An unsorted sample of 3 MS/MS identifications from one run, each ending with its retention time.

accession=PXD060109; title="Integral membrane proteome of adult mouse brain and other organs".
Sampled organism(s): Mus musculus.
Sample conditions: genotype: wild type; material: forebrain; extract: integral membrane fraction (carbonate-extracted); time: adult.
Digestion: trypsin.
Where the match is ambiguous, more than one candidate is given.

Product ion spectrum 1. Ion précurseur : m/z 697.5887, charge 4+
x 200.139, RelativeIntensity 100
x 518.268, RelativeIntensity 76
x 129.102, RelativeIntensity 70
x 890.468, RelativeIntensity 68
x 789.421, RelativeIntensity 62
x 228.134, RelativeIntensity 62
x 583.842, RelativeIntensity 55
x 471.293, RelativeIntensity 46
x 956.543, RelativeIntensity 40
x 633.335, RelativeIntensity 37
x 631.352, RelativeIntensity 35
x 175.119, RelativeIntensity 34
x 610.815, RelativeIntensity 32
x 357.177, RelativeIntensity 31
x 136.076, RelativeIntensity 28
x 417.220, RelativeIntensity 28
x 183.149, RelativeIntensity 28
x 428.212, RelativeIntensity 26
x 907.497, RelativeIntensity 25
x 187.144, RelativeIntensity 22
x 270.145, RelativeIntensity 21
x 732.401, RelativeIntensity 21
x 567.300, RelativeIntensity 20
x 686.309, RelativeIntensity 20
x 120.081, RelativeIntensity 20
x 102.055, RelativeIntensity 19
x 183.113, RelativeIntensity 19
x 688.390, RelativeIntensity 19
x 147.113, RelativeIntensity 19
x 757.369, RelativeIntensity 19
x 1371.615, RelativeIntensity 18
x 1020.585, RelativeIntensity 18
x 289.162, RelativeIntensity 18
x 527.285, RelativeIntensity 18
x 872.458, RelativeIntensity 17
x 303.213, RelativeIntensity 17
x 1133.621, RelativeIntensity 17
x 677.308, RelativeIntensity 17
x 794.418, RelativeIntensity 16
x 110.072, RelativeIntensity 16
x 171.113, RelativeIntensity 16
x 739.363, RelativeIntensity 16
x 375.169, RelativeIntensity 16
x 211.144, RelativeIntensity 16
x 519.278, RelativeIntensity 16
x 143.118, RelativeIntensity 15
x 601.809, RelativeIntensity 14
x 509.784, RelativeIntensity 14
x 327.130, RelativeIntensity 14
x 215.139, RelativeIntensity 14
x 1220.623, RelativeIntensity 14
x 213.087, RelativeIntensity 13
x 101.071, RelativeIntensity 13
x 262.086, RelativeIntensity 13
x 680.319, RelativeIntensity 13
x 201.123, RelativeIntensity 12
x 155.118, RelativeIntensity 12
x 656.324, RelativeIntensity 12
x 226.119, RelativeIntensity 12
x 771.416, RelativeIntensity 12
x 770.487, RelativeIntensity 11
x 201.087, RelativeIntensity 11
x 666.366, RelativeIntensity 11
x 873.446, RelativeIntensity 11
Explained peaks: a(2) = 200.139; y(4) = 518.268; y(8) = 890.468; y(7) = 789.421; b(2) = 228.134; y(5) = 631.352; y(1) = 175.119; y(11)++ = 610.815; b(3) = 357.177; y(3) = 417.220; b(4) = 428.212; int TL-CO = 187.144; y(6) = 732.401; y(10)++ = 567.300; y(12)++ = 686.309; immonium E = 102.055; b(7) = 757.369; y(12) = 1371.615; y(2) = 289.162; b(5) = 527.285; y(8)-H2O = 872.458; y(12)-H2O++ = 677.308; int AV = 171.113; b(7)-H2O = 739.363; int AV-CO = 143.118; y(11)-H2O++ = 601.809; y(9)++ = 509.784; int TL = 215.139; y(11) = 1220.623; immonium Q = 101.071; b(6) = 656.324; y(7)-H2O = 771.416; int EA = 201.087; y(8)-NH3 = 873.446
Rank 1: NLEAVETLGSTSTIC(triox)SDKTGTLTQNR
ID confidence: fairly high
Recorded at 94.6 min

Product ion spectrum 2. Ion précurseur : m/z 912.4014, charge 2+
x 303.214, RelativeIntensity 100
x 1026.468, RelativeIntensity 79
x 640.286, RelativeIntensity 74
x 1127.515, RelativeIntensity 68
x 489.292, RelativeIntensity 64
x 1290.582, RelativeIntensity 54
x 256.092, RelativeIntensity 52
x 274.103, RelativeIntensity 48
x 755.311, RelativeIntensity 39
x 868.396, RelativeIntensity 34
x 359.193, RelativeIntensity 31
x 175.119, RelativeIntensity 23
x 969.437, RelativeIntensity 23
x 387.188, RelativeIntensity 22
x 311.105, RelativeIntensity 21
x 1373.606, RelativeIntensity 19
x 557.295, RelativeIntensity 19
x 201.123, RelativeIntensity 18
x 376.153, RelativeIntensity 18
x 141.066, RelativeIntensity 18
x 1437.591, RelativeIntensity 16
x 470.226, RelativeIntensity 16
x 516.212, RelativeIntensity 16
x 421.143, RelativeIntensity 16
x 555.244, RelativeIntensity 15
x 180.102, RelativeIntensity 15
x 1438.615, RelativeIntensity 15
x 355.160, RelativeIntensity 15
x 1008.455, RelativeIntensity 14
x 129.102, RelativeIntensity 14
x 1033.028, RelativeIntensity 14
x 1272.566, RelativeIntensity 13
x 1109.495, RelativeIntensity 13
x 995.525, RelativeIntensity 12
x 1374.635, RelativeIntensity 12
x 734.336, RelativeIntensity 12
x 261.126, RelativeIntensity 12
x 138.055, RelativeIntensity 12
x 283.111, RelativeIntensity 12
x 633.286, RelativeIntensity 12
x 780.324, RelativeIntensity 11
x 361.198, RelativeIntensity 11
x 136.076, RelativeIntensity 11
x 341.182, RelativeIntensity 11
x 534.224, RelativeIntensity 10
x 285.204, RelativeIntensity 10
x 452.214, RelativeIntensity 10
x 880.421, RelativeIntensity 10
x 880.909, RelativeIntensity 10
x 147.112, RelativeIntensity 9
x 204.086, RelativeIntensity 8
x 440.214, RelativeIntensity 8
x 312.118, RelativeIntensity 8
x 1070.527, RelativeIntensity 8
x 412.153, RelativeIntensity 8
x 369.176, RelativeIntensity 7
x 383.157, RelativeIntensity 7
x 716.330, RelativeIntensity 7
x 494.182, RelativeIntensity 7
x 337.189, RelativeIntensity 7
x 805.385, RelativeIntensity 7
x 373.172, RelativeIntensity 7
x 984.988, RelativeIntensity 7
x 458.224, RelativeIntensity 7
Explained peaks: y(2) = 303.214; y(8) = 1026.468; y(4) = 640.286; y(9) = 1127.515; y(3) = 489.292; y(10) = 1290.582; b(3)-H2O = 256.092; b(3) = 274.103; y(5) = 755.311; y(6) = 868.396; a(4) = 359.193; y(7) = 969.437; b(4) = 387.188; int M(ox)Y = 311.105; y(11)-CH4SO = 1373.606; int DIM(ox) = 376.153; b(2)-H2O = 141.066; b(5)-CH4SO = 470.226; b(5)-H2O = 516.212; y(8)-H2O = 1008.455; y(1)-H2O = 129.102; y(10)-H2O = 1272.566; y(9)-H2O = 1109.495; b(7)-CH4SO = 734.336; int IM(ox) = 261.126; int M(ox)Y-CO = 283.111; b(6)-CH4SO = 633.286; b(7)-H2O = 780.324; immonium Y = 136.076; b(5) = 534.224; y(2)-H2O = 285.204; y(1) = 147.112; int M(ox)YT = 412.153; b(4)-H2O = 369.176; int C(triox)WR = 494.182
Rank 1: GTDIM(ox)YTGTLDC(triox)WRK
ID confidence: fairly high
Recorded at 90.1 min

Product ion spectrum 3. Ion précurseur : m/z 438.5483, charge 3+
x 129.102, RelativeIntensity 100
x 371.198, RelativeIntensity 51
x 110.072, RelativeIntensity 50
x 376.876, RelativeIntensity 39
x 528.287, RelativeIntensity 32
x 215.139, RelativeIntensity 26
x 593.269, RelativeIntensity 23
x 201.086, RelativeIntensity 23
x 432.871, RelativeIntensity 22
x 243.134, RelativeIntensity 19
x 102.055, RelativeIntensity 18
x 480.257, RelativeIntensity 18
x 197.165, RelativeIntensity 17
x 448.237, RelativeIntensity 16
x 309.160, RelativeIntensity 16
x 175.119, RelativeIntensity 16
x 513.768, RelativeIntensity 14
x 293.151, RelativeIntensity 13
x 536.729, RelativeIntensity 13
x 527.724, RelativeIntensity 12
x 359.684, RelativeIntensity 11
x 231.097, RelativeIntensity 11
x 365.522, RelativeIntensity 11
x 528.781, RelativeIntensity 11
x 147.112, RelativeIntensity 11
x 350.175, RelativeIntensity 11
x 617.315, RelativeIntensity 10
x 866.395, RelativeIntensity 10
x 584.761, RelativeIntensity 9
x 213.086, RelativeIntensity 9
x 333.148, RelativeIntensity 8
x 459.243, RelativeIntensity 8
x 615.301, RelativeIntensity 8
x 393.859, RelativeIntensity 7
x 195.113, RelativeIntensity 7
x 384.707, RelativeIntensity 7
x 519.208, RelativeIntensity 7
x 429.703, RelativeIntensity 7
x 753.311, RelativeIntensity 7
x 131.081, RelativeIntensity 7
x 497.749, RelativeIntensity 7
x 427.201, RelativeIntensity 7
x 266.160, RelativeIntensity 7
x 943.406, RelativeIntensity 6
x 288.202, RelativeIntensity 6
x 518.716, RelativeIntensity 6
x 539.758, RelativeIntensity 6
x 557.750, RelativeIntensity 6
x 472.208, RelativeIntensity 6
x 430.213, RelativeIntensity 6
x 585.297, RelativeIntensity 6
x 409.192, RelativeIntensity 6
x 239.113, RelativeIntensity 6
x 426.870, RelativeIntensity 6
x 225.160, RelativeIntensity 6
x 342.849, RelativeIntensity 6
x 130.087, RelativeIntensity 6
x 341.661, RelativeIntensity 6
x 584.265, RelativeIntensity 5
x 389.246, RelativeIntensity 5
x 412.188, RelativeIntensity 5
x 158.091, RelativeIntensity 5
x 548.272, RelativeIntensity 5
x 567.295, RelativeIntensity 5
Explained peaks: immonium H = 110.072; y(10)++ = 593.269; y(2)-H2O = 201.086; precursor-NH3+++ = 432.871; immonium E = 102.055; y(4) = 448.237; y(5)++ = 293.151; y(9)++ = 536.729; y(9)-H2O++ = 527.724; y(6)++ = 350.175; b(7) = 866.395; y(10)-NH3++ = 584.761; b(5) = 615.301; b(8)++ = 497.749; y(8) = 943.406; b(9)-NH3++ = 539.758; y(8)++ = 472.208; y(5) = 585.297; b(2)-NH3 = 225.160; y(6)-NH3++ = 341.661; y(10)-H2O++ = 584.265; b(9)++ = 548.272
Rank 1: KLEEN(deam)NHKTEA
ID confidence: fairly high
Other candidates: KLEENN(deam)HKTEA - very low
Too few site-determining ions to place the modification firmly.
Recorded at 16.0 min